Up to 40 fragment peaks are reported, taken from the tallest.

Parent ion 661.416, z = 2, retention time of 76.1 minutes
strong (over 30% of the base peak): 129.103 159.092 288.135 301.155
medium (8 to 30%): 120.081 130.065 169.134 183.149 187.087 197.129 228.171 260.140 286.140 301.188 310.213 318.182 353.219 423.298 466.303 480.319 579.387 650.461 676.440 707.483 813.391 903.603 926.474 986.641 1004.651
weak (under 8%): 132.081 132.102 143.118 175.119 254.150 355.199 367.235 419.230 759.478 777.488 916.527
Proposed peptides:
* VKPVLLGPVTWL (confidence 0.99)
Modifications: none
Formula: C66H108N14O14
Bonds covered: 6 of 11
Measured neutral mass: 1320.817 Da
Peptide ends: one end was not made by the enzyme
Order not fixed by the main ion series: V1-K2, P3-L6, P8-V9
Fragment assignments: y(1) = 132.102 | imm. W = 159.092 | b(2) = 228.171 | internal-GPV = 254.150 | internal-PVL = 310.213 | y(2) = 318.182 | internal-GPVT = 355.199 | internal-LGPV = 367.235 | y(3) = 419.230 | internal-PVLL = 423.298 | internal-PVLLG = 480.319 | b(6) = 650.461 | b(7) = 707.483 | b(9) = 903.603 | b(10)-H2O = 986.641 | b(10) = 1004.651

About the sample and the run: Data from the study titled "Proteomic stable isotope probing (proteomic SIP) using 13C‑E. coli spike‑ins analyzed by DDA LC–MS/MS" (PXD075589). Sample details: organism: mouse gut microbiome with Escherichia coli spike-in; material: feces peptides spiked with E. coli peptides; treatment: 13C-labeled E. coli peptide spike-in; dose: 2 atom% 13C. Digestion of the proteins employed trypsin. Fragmentation by HCD; spectra measured on Orbitrap Fusion.